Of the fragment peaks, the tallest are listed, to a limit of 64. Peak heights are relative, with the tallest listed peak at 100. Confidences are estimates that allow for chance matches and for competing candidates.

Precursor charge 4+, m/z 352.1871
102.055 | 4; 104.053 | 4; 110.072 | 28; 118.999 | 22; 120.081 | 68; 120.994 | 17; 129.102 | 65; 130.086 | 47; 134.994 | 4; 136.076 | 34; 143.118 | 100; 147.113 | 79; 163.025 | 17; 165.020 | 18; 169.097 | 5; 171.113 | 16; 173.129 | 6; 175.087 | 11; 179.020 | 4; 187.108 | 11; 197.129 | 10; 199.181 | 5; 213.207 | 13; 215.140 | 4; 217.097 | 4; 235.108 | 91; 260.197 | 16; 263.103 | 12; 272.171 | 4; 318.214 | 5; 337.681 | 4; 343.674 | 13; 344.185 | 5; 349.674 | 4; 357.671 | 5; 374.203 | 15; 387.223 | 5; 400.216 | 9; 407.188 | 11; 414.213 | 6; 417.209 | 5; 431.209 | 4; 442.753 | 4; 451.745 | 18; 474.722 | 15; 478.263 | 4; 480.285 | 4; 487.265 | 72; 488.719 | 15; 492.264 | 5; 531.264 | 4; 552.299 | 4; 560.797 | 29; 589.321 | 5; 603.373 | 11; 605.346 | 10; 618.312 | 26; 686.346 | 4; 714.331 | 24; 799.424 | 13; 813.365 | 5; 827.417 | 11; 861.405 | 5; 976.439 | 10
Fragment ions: 147.113 y1 +K, 260.197 y2 +I, 480.285 y4 +GY, 387.223 y6++ +RH, 451.745 y7++ +E, 487.265 y8++ +A, 560.797 y9++ +F, 374.203 y9+++, 618.312 y10++ +D, 171.113 b2 +AV, 129.102 y1-H2O, 130.086 y1-NH3, 478.263 y8-H2O++, 143.118 a2, 235.108 int DF-CO, 263.103 int DF, 102.055 imm(E), 110.072 imm(H), 120.081 imm(F), 136.076 imm(Y)
Possible sequences:
- AVDFAERHGYIK [99%]
Formula: C64H96N18O18 | Calculated mass: 1404.7150 Da | Precursor mass error: +3.0 ppm | Backbone bonds with an ion: 8 of 11 | Neutral mass: 1404.719 Da

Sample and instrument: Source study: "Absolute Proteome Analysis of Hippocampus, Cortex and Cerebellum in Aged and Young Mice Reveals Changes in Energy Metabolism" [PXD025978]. The sample originates from Mus musculus. Conditions of this sample: strain: C57BL/10J; extract: SDS lysate, MED FASP LysC and trypsin digest. The protein sample was treated with trypsin for digestion. MS2 spectra: HCD, acquired on Q Exactive HF.